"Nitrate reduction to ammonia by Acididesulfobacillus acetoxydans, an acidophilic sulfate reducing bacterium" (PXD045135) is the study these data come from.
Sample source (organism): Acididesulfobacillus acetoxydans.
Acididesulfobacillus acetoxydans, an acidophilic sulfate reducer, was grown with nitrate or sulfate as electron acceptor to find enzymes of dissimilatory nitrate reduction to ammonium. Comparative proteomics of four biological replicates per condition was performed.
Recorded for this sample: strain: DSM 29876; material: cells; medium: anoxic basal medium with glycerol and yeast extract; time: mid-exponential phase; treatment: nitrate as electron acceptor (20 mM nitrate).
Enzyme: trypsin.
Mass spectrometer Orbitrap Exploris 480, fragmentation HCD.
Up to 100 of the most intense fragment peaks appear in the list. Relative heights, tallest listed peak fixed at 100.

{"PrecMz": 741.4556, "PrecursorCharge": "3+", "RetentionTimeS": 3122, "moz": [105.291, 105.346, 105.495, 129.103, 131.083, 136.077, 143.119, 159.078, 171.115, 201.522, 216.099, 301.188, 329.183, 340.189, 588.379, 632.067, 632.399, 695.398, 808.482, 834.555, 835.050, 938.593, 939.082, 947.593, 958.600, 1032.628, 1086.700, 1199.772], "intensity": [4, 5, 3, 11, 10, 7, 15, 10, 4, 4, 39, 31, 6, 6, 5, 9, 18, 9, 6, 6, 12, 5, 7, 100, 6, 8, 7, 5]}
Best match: SAGIPELLELLKEKLGIIGTK
Estimated confidence: 0.90
Monoisotopic mass: 2221.3297 Da
Mass error: +6.9 ppm
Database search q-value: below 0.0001
Protein match: PRC-barrel domain protein (DEACI_0527, A0A8S0VVP1)
Organism: Acididesulfobacillus acetoxydans
Peak assignments: y1-H2O = 129.103, a2 = 131.083, internal GI-CO = 143.119, b2 = 159.078, internal GI = 171.115, b3 = 216.099, a4 = 301.188, b4 = 329.183, internal IPE = 340.189, y6 = 588.379, internal PELLEL = 695.398, y15^2 = 834.555, y17-H2O^2 = 938.593, y17-NH3^2 = 939.082, y17^2 = 947.593, y9 = 958.600, y19^2 = 1032.628, y10 = 1086.700, y11 = 1199.772